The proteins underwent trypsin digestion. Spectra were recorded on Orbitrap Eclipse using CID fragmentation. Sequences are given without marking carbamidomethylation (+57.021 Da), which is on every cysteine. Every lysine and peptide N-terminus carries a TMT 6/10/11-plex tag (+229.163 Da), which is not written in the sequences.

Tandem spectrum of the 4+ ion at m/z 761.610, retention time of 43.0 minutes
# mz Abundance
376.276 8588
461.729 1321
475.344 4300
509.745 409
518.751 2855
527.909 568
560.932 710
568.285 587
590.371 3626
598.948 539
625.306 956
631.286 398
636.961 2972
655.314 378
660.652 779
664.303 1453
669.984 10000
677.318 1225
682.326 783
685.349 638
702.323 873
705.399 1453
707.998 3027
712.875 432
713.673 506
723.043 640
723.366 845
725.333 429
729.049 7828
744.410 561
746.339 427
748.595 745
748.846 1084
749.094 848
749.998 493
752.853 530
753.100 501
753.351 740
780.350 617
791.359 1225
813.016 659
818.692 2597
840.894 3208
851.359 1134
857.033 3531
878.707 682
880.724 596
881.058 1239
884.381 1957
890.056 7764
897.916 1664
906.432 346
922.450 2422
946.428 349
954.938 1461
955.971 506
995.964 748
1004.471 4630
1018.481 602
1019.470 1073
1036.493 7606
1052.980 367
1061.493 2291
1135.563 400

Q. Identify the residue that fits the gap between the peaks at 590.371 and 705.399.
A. With a residue mass of 115.027, aspartate (D) matches the gap of 115.028.

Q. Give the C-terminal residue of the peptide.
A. Lysine, written K.

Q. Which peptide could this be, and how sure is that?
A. NNIHHS[Phospho]NNINNVNNVNCGDDVK, 0.99

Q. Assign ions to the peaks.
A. 376.276 -> y1, 475.344 -> y2, 590.371 -> y3, 705.399 -> y4, 922.450 -> y6, 461.729 -> y6^2, 1036.493 -> y7, 518.751 -> y7^2, 1135.563 -> y8, 568.285 -> y8^2, 625.306 -> y9^2, 682.326 -> y10^2, 677.318 -> b9^2, 791.359 -> b11^2, 527.909 -> b11^3, 840.894 -> b12^2, 560.932 -> b12^3, 897.916 -> b13^2, 598.948 -> b13^3, 954.938 -> b14^2, 636.961 -> b14^3, 1004.471 -> b15^2, 669.984 -> b15^3, 1061.493 -> b16^2, 707.998 -> b16^3, 780.350 -> b18^3, 818.692 -> b19^3, 857.033 -> b20^3, 890.056 -> b21^3, 744.410 -> y5-H2O, 1018.481 -> y7-H2O, 1019.470 -> y7-NH3, 509.745 -> y7-H2O^2, 685.349 -> b10-H3PO4^2, 725.333 -> b10-H2O^2, 946.428 -> b14-NH3^2, 995.964 -> b15-NH3^2, 1052.980 -> b16-NH3^2

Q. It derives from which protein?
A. Coatomer alpha subunit, putative (PF3D7_0606700, C6KSR5), residues 568 to 589.